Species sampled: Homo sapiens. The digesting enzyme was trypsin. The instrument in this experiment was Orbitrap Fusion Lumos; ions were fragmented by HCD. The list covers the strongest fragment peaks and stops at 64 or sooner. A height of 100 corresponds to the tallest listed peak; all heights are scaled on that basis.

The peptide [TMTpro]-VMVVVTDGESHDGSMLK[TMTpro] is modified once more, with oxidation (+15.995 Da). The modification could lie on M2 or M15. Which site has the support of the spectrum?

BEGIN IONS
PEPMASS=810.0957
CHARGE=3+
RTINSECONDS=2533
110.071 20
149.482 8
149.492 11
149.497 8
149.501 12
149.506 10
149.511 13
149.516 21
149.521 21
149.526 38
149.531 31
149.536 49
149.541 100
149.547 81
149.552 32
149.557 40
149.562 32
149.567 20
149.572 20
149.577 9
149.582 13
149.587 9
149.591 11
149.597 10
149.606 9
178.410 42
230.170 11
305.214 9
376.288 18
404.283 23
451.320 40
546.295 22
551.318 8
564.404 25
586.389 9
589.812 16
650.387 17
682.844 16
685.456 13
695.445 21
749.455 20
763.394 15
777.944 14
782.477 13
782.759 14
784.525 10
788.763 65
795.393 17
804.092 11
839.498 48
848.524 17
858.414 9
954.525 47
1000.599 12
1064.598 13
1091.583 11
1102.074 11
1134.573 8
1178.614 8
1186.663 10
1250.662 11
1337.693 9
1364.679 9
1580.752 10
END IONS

Checked against y7++ at 546.295, y5 at 839.498 and y6 at 954.525: M2 fits, no fit for M15. The site is M2: [TMTpro]-VM[Oxidation]VVVTDGESHDGSMLK[TMTpro].

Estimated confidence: 99%
Assigned peaks:
788.763	precursor-CH4SO+++
839.498	y5
954.525	y6
451.320	y1
564.404	y2
404.283	b1
546.295	y7++
695.445	y3
110.071	imm. H
749.455	b4
376.288	a1
650.387	b3
795.393	b12++
848.524	b5
682.844	y10++
589.812	y8++
1064.598	b7
782.477	y4
685.456	b4-CH4SO
1000.599	b7-CH4SO
804.092	precursor-H2O+++
1091.583	y7
1250.662	b9
1186.663	b9-CH4SO
784.525	b5-CH4SO
1580.752	y12
586.389	b3-CH4SO
858.414	b14-H2O++
1337.693	b10
1364.679	y10
305.214	intact tag
1178.614	y8
551.318	b2